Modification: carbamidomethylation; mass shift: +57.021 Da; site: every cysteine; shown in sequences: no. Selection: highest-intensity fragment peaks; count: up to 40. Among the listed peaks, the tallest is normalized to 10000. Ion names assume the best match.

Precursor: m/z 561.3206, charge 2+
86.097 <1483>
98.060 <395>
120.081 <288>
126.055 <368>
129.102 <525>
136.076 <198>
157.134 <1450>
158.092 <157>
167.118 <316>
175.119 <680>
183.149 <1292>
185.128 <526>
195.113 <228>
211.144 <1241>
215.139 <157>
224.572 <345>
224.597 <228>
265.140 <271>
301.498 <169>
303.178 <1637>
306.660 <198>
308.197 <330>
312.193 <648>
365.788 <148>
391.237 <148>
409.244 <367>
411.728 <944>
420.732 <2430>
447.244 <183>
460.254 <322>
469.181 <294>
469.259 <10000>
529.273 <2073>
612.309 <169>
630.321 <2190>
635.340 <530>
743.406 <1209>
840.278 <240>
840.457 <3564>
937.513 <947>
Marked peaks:
ion	m/z
y8++	469.259
y7	840.457
y7++	420.732
y5	630.321
y4	529.273
y2	303.178
imm(L/I)	86.097
a2	157.134
int. LP-CO	183.149
int. LP	211.144
y6	743.406
y8	937.513
y7-H2O++	411.728
y1	175.119
int. PLT	312.193
int. PPLTPE	635.340
b2	185.128
int. PPLT	409.244
int. LPP	308.197
y8-H2O++	460.254
b2-H2O	167.118
int. PP	195.113
y5-H2O++	306.660
y5-H2O	612.309
y1-NH3	158.092
int. LT	215.139
Rank 1: ALPPLTPEQR - confident, 99%
Mods: none | Explained intensity: 90% | Cleavages seen: 7 of 9 | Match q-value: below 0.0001 | Species: Streptomyces peucetius | Order not shown by the fragments: A1-L2, P7-E8

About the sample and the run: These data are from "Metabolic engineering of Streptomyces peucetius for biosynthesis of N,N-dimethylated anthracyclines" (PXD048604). Species: Streptomyces peucetius subsp. caesius. Cleavage enzyme: trypsin. Fragmentation: HCD; instrument: Q Exactive HF.